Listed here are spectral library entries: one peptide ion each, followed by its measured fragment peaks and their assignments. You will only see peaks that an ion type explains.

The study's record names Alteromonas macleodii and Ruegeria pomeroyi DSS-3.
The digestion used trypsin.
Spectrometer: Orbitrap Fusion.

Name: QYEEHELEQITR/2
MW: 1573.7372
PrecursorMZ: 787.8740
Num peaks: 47
158.092 3 y1-NH3+
175.119 19 y1+
215.139 2 internal IT
242.149 3 internal QI
249.097 6 internal EH-H2O
259.092 3 internal EE
259.140 6 y2-NH3+
264.134 17 a2+
267.108 8 internal EH
274.118 13 b2-H2O+
275.101 9 b2-NH3+
276.166 10 y2+
292.128 7 b2+
371.194 3 internal LEQ
378.140 4 internal EEH-H2O
389.251 8 y3+
396.153 5 internal EEH
403.160 9 b3-H2O+
404.143 5 b3-NH3+
421.170 6 b3+
500.284 2 y4-NH3+
513.272 23 y8++
517.307 21 y4+
532.205 10 b4-H2O+
568.787 6 y9-H2O++
577.791 5 y9++
633.311 5 y10-H2O++
646.351 21 y5+
669.257 3 b5-H2O+
670.244 12 b5-NH3+
723.848 7 y11++
759.434 37 y6+
778.869 52 precursor-H2O++
779.365 100 precursor-NH3++
798.302 3 b6-H2O+
799.287 14 b6-NH3+
870.461 6 y7-H2O+
888.476 44 y7+
912.375 4 b7-NH3+
1025.537 35 y8+
1041.419 7 b8-NH3+
1058.437 3 b8+
1136.558 4 y9-H2O+
1154.577 17 y9+
1169.474 4 b9-NH3+
1283.620 23 y10+
1446.693 3 y11+
Confidence: high

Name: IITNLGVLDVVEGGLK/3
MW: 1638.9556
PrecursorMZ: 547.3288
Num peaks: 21
199.181 47 a2+
227.175 26 b2+
228.135 16 internal GGL
244.093 19 internal EGG
260.197 13 y2+
311.171 13 internal ITN-H2O
317.218 65 y3+
328.186 13 internal VLD
329.183 30 internal ITN
374.240 64 y4+
386.200 15 internal TNLG
442.265 16 b4+
485.274 31 y5-H2O+
503.285 80 y5+
595.348 20 b6-NH3+
602.351 100 y6+
612.374 23 b6+
694.417 13 b7-NH3+
711.436 14 b7+
816.448 88 y8+
929.530 44 y9+
Confidence: fairly high

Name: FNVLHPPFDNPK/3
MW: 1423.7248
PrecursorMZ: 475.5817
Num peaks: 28
186.123 14 internal NV-CO
214.118 12 internal NV
223.155 9 internal LH-CO
226.153 6 y2-H2O+
234.123 16 a2+
235.120 6 internal HP
244.165 21 y2+
245.093 11 b2-NH3+
251.150 23 internal LH
262.118 24 b2+
327.202 6 internal NVL
350.218 19 internal VLH
358.208 10 y3+
360.154 4 internal PFD
361.188 4 b3+
394.211 4 b7-H2O++
407.708 26 y7++
457.208 20 internal PPFD
464.262 5 internal NVLH
467.232 5 y8-H2O++
473.231 5 y4+
571.251 18 internal PPFDN
620.300 7 y5+
639.332 4 y11++
717.355 27 y6+
796.400 6 y7-H2O+
814.407 100 y7+
951.465 5 y8+
Confidence: high

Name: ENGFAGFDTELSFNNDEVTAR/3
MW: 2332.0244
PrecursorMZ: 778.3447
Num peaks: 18
175.119 65 y1+
226.082 29 b2-H2O+
246.156 33 y2+
283.103 26 b3-H2O+
301.115 14 b3+
347.203 63 y3+
430.171 44 b4-H2O+
446.273 52 y4+
501.209 23 b5-H2O+
575.313 73 y5+
690.340 48 y6+
804.384 59 y7+
901.404 29 y8-NH3+
918.427 100 y8+
1048.471 14 y9-NH3+
1065.491 59 y9+
1135.505 29 y10-NH3+
1152.521 96 y10+
Confidence: high

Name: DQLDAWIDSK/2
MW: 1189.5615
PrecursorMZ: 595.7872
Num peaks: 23
159.091 29 imm(W)
201.123 7 internal LD-CO
216.098 11 a2+
216.133 5 y2-H2O+
226.082 17 b2-H2O+
227.066 34 b2-NH3+
229.117 8 internal LD
234.144 44 y2+
244.092 100 b2+
258.123 9 internal AW
300.153 7 internal LDA
331.161 5 y3-H2O+
340.149 4 b3-NH3+
349.171 42 y3+
357.175 6 b3+
373.149 16 internal DAW
415.195 6 internal WID
462.255 30 y4+
486.234 11 internal LDAW
648.334 19 y5+
719.372 29 y6+
834.398 38 y7+
947.481 36 y8+
Confidence: high